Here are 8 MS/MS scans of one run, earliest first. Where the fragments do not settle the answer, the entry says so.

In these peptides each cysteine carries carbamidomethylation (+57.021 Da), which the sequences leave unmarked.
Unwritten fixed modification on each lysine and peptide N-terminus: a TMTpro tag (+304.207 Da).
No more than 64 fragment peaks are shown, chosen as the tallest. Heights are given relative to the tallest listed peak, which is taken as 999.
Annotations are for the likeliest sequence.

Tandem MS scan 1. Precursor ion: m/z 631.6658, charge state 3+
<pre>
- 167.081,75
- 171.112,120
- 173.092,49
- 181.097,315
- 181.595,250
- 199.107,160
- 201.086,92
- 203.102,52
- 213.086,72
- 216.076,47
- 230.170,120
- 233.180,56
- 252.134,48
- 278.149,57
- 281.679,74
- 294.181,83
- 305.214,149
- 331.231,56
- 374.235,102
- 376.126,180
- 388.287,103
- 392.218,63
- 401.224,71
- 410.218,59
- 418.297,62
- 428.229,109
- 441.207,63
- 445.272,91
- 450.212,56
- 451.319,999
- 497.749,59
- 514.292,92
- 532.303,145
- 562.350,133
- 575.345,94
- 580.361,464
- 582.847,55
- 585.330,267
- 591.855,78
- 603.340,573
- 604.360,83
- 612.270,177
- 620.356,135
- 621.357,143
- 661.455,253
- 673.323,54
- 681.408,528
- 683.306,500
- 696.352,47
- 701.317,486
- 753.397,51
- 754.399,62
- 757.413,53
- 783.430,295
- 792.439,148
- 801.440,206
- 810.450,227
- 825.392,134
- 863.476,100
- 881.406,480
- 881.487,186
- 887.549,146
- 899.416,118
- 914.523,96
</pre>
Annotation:
- y1 +K, 451.319
- y2 +E, 580.361
- y3 +T, 681.408
- y4 +E, 810.450
- y5 +A, 881.487
- b4, 701.317
- b6 +PT, 899.416
- y2-H2O, 562.350
- y2-H2O^2, 281.679
- y4-H2O, 792.439
- y5-H2O, 863.476
- b2-H3PO4, 445.272
- b3-H3PO4, 532.303
- b3-H2O, 612.270
- b4-H3PO4, 603.340
- b4-H2O, 683.306
- b6-H3PO4, 801.440
- b6-H2O, 881.406
- b7-H3PO4, 914.523
- a4, 673.323
- int PT-CO, 171.112
- int AE-CO, 173.092
- int PT-H2O, 181.097
- int PT, 199.107
- int AE, 201.086
- tag ion, 305.214
Assignment: S(+79.97)ASAPTLAETEK (confident, 98%)

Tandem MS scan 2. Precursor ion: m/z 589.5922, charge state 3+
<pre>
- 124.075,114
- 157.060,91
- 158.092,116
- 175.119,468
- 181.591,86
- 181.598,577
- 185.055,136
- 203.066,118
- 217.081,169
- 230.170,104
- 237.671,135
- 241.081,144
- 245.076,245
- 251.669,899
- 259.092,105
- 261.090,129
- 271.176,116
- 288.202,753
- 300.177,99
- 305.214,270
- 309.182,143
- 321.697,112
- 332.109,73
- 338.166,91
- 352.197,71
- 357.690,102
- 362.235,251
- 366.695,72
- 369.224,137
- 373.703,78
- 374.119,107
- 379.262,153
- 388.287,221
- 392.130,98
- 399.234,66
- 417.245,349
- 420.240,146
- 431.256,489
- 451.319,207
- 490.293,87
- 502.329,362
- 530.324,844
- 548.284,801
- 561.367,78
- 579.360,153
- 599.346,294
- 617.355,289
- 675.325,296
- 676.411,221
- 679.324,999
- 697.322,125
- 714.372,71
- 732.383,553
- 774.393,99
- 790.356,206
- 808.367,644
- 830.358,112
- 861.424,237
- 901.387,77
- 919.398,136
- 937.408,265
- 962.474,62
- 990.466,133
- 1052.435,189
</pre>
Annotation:
- y1 +R, 175.119
- y2 +L, 288.202
- y3 +E, 417.245
- y4 +M, 548.284
- y5 +M, 679.324
- y6 +E, 808.367
- y7 +E, 937.408
- y8 +D, 1052.435
- b1 +G, 362.235
- b5, 830.358
- y1-NH3, 158.092
- y2-NH3, 271.176
- y3-H2O, 399.234
- y6-H2O, 790.356
- y7-H2O, 919.398
- b2-H3PO4, 431.256
- b3-H3PO4, 530.324
- b4-H3PO4, 617.355
- b4-H2O, 697.322
- b5-H3PO4, 732.383
- b6-H3PO4, 861.424
- b7-H3PO4, 990.466
- int SD-H2O, 185.055
- int SD, 203.066
- int DE-CO, 217.081
- int EE-H2O, 241.081
- int DE, 245.076
- int EE, 259.092
- int EM, 261.090
- int SDE, 332.109
- int DEE, 374.119
- int EMM, 392.130
- tag ion, 305.214
Assignment: GS(+79.97)VSDEEMMELR (confident, 99%)

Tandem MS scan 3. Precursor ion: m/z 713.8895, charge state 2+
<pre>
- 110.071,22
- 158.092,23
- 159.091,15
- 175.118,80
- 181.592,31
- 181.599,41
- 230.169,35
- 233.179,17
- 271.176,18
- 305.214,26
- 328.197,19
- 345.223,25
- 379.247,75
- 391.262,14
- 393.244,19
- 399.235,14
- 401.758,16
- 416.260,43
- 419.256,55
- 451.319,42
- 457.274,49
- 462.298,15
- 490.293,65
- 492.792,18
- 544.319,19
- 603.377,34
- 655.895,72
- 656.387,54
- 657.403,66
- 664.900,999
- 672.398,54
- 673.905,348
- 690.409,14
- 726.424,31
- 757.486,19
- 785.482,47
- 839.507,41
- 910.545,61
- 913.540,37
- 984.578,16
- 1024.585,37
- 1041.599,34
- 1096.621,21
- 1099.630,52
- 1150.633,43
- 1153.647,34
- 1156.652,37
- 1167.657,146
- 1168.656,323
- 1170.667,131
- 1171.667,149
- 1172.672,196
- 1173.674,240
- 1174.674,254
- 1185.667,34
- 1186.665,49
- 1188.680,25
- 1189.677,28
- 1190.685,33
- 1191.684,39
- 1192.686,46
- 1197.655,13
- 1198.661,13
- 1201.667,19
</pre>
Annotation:
- y1 +R, 175.118
- y3 +GL, 345.223
- y4 +A, 416.260
- y5 +Q, 544.319
- y6 +L, 657.403
- b1 +N, 419.256
- b2 +A, 490.293
- b3 +L, 603.377
- y1-NH3, 158.092
- y2-NH3, 271.176
- y3-NH3, 328.197
- y4-NH3, 399.235
- y7-H3PO4, 726.424
- y8-H3PO4, 839.507
- y9-H3PO4, 910.545
- b4-H3PO4, 672.398
- b5-H3PO4, 785.482
- b6-H3PO4, 913.540
- b7-H3PO4, 984.578
- b8-H3PO4, 1041.599
- a1, 391.262
- a2, 462.298
- parent-H3PO4^2, 664.900
- tag ion, 305.214
Assignment: NALS(+79.97)LQAGLR (confident, 99%)

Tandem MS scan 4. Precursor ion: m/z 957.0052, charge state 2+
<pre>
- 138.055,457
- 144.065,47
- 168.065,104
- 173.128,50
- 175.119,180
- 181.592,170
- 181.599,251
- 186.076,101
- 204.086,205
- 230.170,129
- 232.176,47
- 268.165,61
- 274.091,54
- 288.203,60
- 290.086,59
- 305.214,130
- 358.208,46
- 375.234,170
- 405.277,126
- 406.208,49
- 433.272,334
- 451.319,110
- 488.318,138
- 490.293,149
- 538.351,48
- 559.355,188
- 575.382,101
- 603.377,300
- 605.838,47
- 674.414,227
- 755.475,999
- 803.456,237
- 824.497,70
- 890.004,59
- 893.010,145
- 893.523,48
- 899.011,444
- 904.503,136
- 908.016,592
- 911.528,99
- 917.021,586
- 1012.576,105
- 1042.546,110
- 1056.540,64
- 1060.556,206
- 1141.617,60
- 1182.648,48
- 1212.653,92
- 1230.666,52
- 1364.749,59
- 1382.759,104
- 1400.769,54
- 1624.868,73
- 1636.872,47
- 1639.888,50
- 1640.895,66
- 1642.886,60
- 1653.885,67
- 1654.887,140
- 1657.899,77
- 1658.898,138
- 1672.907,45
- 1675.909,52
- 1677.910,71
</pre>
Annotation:
- y1 +R, 175.119
- y2 +L, 288.203
- y3 +S, 375.234
- y4 +I, 488.318
- y5 +A, 559.355
- y7 +PV, 755.475
- b1 +Q, 433.272
- b2 +G, 490.293
- b3 +L, 603.377
- b4 +A, 674.414
- b5 +E, 803.456
- b6 +T, 904.503
- y3-NH3, 358.208
- y8-H3PO4, 824.497
- y9-H3PO4, 911.528
- y10-H3PO4, 1012.576
- y11-H3PO4, 1141.617
- y12-H3PO4, 1212.653
- y14-H3PO4, 1382.759
- b8-H3PO4, 1060.556
- a1, 405.277
- a3, 575.382
- parent-H3PO4^2, 908.016
- int PVA, 268.165
- tag ion, 305.214
Assignment: QGLAETSS(+79.97)PVAISLR (fairly confident, 95%)

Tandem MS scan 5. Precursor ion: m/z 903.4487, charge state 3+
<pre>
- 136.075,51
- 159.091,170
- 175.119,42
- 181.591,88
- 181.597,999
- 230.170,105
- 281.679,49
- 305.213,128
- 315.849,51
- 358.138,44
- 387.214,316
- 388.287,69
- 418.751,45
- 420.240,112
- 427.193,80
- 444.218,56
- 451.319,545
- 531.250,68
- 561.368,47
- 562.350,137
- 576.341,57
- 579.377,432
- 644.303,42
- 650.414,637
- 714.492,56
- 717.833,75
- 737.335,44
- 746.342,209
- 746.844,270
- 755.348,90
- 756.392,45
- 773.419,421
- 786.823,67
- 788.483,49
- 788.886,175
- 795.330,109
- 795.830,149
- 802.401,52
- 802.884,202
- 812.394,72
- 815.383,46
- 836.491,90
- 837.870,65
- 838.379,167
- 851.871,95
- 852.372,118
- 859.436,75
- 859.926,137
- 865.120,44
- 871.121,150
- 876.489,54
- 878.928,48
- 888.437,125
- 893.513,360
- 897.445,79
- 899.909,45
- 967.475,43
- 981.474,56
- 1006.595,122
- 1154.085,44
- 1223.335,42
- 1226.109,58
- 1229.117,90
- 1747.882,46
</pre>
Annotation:
- y1 +K, 451.319
- y2 +Q, 579.377
- y3 +A, 650.414
- y4 +W, 836.491
- y4^2, 418.751
- y5 +G, 893.513
- y6 +L, 1006.595
- b1 +D, 420.240
- b2 +R, 576.341
- b11^2, 795.330
- b12^2 +L, 851.871
- y2-H2O, 561.368
- y2-NH3, 562.350
- y2-NH3^2, 281.679
- y5-NH3, 876.489
- b4-H3PO4, 773.419
- b4-H3PO4^2, 387.214
- b4-H2O^2, 427.193
- b10-H3PO4^2, 717.833
- b11-H3PO4^2, 746.342
- b11-NH3^2, 786.823
- b12-H3PO4^2, 802.884
- b13-NH3^2, 899.909
- parent-H2O^3, 897.445
- immonium W, 159.091
- tag ion, 305.213
- b11-H3PO4^2 iso1, 746.844
- b11^2 iso1, 795.830
- b12^2 iso1, 852.372
Assignment: DRQS(+79.97)PSTCSEGLLGWAQK (confident, 98%)

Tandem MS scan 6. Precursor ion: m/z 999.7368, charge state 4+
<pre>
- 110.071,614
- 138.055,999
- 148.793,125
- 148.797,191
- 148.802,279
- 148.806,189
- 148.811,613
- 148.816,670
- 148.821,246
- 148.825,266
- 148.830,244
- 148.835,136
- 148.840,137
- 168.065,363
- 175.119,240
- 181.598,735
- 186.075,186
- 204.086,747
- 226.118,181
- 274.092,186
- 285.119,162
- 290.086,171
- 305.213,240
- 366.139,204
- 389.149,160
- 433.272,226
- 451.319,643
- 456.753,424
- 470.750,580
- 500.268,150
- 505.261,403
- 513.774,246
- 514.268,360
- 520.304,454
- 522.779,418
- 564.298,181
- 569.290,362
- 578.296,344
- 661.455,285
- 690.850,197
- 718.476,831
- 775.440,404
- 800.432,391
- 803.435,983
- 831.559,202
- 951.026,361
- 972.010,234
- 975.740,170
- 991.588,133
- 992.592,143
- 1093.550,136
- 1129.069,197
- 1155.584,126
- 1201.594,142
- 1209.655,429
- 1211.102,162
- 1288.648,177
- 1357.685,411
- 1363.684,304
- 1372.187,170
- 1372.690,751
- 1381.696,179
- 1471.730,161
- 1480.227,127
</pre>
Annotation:
- y1 +R, 175.119
- y11, 1209.655
- y14^2 +FSR, 800.432
- b1 +Q, 433.272
- b2 +S, 520.304
- b4 +PW, 803.435
- b5^2 +H, 470.750
- b6^2 +S, 514.268
- b7 +Q, 1155.584
- b7^2, 578.296
- b10^2 +PAG, 690.850
- y20-NH3^2, 1093.550
- y21-NH3^2, 1129.069
- b6-H2O^2, 505.261
- b7-H2O^2, 569.290
- a4, 775.440
- int PAG, 226.118
- immonium H, 110.071
- tag ion, 305.213
Assignment: QSPWHSQPAGVY(+79.97)ASSSVQDFSRPPPQLLSTSNR (doubtful, 30%) or QSPWHSQPAGVYAS(+79.97)SSVQDFSRPPPQLLSTSNR (doubtful, 20%) or QSPWHSQPAGVYASS(+79.97)SVQDFSRPPPQLLSTSNR (doubtful, 20%) or QSPWHSQPAGVYASSS(+79.97)VQDFSRPPPQLLSTSNR (doubtful, 20%)
The peaks do not settle the modification site.

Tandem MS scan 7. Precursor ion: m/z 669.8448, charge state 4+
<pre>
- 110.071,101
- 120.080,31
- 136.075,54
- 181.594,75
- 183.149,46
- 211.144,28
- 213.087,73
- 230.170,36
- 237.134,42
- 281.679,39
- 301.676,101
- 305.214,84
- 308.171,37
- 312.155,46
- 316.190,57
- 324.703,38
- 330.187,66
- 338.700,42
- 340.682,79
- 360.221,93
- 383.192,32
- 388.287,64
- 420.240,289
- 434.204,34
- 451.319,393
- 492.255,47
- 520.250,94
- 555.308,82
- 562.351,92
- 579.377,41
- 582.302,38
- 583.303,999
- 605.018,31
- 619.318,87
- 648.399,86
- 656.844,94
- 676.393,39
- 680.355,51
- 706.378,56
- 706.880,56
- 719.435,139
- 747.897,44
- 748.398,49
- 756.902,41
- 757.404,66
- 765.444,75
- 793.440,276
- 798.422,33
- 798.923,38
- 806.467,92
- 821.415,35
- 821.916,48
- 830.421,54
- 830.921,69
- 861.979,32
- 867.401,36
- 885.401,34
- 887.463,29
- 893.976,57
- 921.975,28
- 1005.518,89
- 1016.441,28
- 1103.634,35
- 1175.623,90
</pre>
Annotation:
- y1 +K, 451.319
- y2 +Q, 579.377
- b1 +D, 420.240
- b2 +Y, 583.303
- b3 +P, 680.355
- b4 +L, 793.440
- b6 +PD, 1005.518
- b8 +VA, 1175.623
- b9^2 +H, 656.844
- b10^2 +V, 706.378
- b11^2 +T, 756.902
- b12^2 +M(+15.99), 830.421
- y2-NH3, 562.351
- y2-NH3^2, 281.679
- y3-H3PO4, 648.399
- y3-H3PO4^2, 324.703
- y4-H3PO4, 719.435
- y4-H3PO4^2, 360.221
- y5-H3PO4, 806.467
- b11-H2O^2, 747.897
- b12-H2O^2, 821.415
- a2, 555.308
- a4, 765.444
- int PL-CO, 183.149
- int PL, 211.144
- int PD, 213.087
- int HV, 237.134
- int VAH, 308.171
- int PDV, 312.155
- int PDVA, 383.192
- int PDVAH, 520.250
- int PDVAHV, 619.318
- immonium H, 110.071
- immonium Y, 136.075
- tag ion, 305.214
- b10^2 iso1, 706.880
- b11-H2O^2 iso1, 748.398
- b11^2 iso1, 757.404
- b12-H2O^2 iso1, 821.916
- b12^2 iso1, 830.921
Assignment: DYPLPDVAHVTM(+15.99)LSAS(+79.97)QK (confident, 99%)

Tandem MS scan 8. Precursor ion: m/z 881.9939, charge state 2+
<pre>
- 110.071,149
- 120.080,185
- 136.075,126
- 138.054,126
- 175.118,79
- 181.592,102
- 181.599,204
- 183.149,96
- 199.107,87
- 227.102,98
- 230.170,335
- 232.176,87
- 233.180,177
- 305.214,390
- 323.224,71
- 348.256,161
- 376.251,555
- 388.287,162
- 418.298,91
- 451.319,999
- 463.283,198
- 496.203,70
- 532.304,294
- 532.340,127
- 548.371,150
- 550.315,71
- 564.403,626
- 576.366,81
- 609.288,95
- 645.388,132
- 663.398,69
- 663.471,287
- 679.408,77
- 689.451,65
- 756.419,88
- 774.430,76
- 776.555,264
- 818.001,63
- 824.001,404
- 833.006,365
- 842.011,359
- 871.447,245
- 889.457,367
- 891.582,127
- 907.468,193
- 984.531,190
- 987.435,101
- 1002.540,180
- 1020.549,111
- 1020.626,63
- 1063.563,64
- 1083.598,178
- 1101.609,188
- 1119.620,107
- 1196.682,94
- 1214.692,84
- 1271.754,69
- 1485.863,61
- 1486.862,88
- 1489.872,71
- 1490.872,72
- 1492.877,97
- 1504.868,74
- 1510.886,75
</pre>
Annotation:
- y1 +K, 451.319
- y2 +L, 564.403
- y3 +V, 663.471
- y4 +L, 776.555
- y5 +D, 891.582
- y6 +E, 1020.626
- b1 +A, 376.251
- b2 +S, 463.283
- b6, 987.435
- b3-H3PO4, 532.304
- b4-H3PO4, 645.388
- b5-H3PO4, 774.430
- b6-H3PO4, 889.457
- b7-H3PO4, 1002.540
- b8-H3PO4, 1101.609
- b9-H3PO4, 1214.692
- a1, 348.256
- parent-H3PO4^2, 833.006
- tag ion, 305.214
Assignment: ASS(+79.97)LEDLVLK (confident, 99%)

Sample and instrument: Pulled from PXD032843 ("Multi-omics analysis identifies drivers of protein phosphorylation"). The sample was prepared from Mus musculus. Urea lysis, reduction/alkylation, Lys-C/trypsin digestion, TMT16plex (heart, kidney) or TMT11plex (liver) labelling with pooled reference channel, Fe-NTA phosphopeptide enrichment; nanoLC on Orbitrap Eclipse/Lumos, SPS-MS3, FAIMS. The digest was prepared with trypsin. Fragmentation type: HCD.